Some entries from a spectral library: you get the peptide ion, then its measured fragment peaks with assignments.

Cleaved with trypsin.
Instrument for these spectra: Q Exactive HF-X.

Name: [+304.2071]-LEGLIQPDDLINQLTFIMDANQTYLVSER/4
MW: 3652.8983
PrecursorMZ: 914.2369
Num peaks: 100
120.081 5 imm F
136.076 3 imm Y
175.119 6 y1
195.113 3
213.087 3 internal PD
226.082 3
233.164 3
233.181 3
242.150 4 internal IQ
243.109 7 internal NQ
301.908 11
304.162 2 y2
305.215 3 tag ion
328.114 16 internal PDD
356.194 4 internal INQ
359.227 4
374.168 2 y3-NH3
391.194 24 y3
405.178 3
413.203 5
418.299 10 b1
439.147 5
439.229 2
441.198 11 internal PDDL
451.321 15
485.744 3
486.294 2
486.794 12
490.263 7 y4
526.287 3
547.343 7 b2
554.283 3 internal PDDLI
560.328 4
569.260 2
595.847 4
603.346 6 y5
604.363 29 b3
606.878 2
621.426 5
641.402 4
652.411 3
654.660 3
660.660 3
676.516 3
686.429 3
689.452 11 a4
703.431 3
716.442 3
717.447 76 b4
718.703 3
722.473 6
742.210 3
765.475 3
766.410 14 y6
773.485 3
779.358 3
782.484 2
796.383 5
829.523 3
830.532 34 b5
850.767 3
867.458 16 y7
867.546 4
869.748 3
872.047 4
887.955 4
889.304 3
901.551 4
910.562 3
958.591 36 b6
993.501 3
995.516 6 y8
1010.522 2
1053.508 3
1061.519 3
1087.817 3
1109.555 12 y9
1156.714 4
1180.598 15 y10
1285.698 3 b9
1295.621 16 y11
1315.098 3
1409.644 2 y12-NH3
1426.667 21 y12
1495.789 6
1539.747 10 y13
1642.858 6
1686.817 8 y14
1787.867 9 y15
1900.949 2 y16
1902.940 11
2103.003 8
2144.043 3
2769.354 2
3046.584 2
3550.204 24
3568.216 40
3584.233 11
3635.253 100
3653.274 100
Certainty: very strong, 99%